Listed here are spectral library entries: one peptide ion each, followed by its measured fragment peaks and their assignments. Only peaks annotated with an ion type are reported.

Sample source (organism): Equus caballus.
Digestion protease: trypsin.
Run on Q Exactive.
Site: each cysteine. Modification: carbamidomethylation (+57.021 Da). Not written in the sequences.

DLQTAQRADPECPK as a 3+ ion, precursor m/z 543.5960
101.071=2147 (imm Q)
101.108=264 (imm K)
129.102=1588 (y1-H2O+)
130.086=593 (y1-NH3+)
133.043=1251 (imm C(cam))
147.113=1346 (y1+)
185.092=378 (internal-DP-CO)
199.108=186 (internal-PE-CO)
200.103=404 (internal-AQ)
201.123=10000 (a2+)
213.087=206 (internal-DP)
226.155=1006 (y2-H2O+)
227.102=679 (internal-PE)
229.118=952 (b2+)
244.165=3938 (y2+)
315.650=216 (y5++)
343.173=266 (internal-RAD)
357.177=177 (b3+)
386.186=294 (y3-H2O+)
387.133=1131 (internal-PEC)
387.170=199 (y3-NH3+)
404.196=1543 (y3+)
471.231=389 (internal-QRAD)
533.240=232 (y4+)
586.280=417 (y10++)
630.291=2563 (y5+)
636.803=748 (y11++)
692.322=390 (y12-NH3++)
700.833=385 (y12++)
Reliability: confident, 99%

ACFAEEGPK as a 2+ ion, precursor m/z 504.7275
101.108=233 (imm K)
102.055=464 (imm E)
120.081=8418 (imm F)
127.087=1192 (internal-GP-CO)
129.102=2291 (y1-H2O+)
130.086=880 (y1-NH3+)
133.043=2544 (imm C(cam))
147.113=1672 (y1+)
155.081=1619 (internal-GP)
173.092=621 (internal-AE-CO)
191.118=1219 (internal-FA-CO)
201.087=973 (internal-AE)
204.080=4277 (a2+)
219.113=1510 (internal-FA)
226.155=2322 (y2-H2O+)
232.075=5029 (b2+)
241.082=416 (internal-EE-H2O)
244.165=5801 (y2+)
259.092=156 (internal-EE)
280.111=3413 (internal-CF-CO)
283.176=742 (y3-H2O+)
298.103=275 (internal-EEG-H2O)
301.187=10000 (y3+)
308.106=542 (internal-CF)
316.112=386 (internal-EEG)
348.156=552 (internal-FAE)
379.143=575 (b3+)
387.150=328 (internal-AEEG)
412.219=2094 (y4-H2O+)
430.229=4282 (y4+)
460.201=325 (y8-H2O++)
469.207=267 (y8++)
541.261=1188 (y5-H2O+)
559.272=2612 (y5+)
612.298=268 (y6-H2O+)
630.309=7559 (y6+)
759.365=423 (y7-H2O+)
777.377=8853 (y7+)
937.402=306 (y8+)
Reliability: confident, 99%